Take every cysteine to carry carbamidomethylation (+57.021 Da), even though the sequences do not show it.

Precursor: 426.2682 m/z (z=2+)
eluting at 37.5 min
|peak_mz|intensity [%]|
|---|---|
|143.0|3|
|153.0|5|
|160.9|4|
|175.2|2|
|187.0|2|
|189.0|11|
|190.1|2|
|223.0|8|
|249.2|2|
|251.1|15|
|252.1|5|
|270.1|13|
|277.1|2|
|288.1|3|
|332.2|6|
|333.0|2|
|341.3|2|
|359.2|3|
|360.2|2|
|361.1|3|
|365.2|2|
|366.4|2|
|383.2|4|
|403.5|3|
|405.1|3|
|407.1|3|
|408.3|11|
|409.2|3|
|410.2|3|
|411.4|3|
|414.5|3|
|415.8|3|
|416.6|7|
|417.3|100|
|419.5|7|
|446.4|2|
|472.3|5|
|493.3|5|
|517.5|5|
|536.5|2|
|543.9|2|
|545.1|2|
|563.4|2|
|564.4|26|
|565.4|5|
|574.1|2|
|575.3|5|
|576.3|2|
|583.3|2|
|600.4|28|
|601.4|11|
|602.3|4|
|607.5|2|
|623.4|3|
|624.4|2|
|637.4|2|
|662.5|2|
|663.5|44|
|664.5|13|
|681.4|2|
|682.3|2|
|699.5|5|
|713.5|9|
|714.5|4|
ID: STVAQLVK[+6.0201]
Certainty: almost certain
PTMs: a heavy SILAC label on K8
Elemental formula: C31[13C]6H68N10O12
Monoisotopic mass: 850.5219 Da
Precursor mass error: -0.1 ppm
Backbone bonds with an ion: 6 of 7
Organism: Homo sapiens
Neutral mass: 850.522 Da
Order taken from the database: S1-T2
What each peak is: 153.0: y1, 365.2: y3, 493.3: y4, 564.4: y5, 663.5: y6, 189.0: b2, 288.1: b3, 359.2: b4, 600.4: b6, 699.5: b7, 270.1: b3-H2O, 681.4: b7-H2O, 417.3: p-H2O^2, 565.4: y5+i, 601.4: b6+i, 664.5: y6+i

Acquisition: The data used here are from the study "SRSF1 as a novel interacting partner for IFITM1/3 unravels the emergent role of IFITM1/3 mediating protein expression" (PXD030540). The specimen is from Homo sapiens. Sample conditions: strain: SiHa; material: cell lysate streptavidin pull-down eluate; time: 24 h after transfection; extract: streptavidin affinity purification; silac mix: SBP-IFITM1 pull-down vs SBP-empty vector pull-down. Proteolytic enzyme: trypsin. Fragmentation was carried out by CID, with LTQ Orbitrap Elite as the instrument. Expect fragment mass errors of up to 0.5 m/z.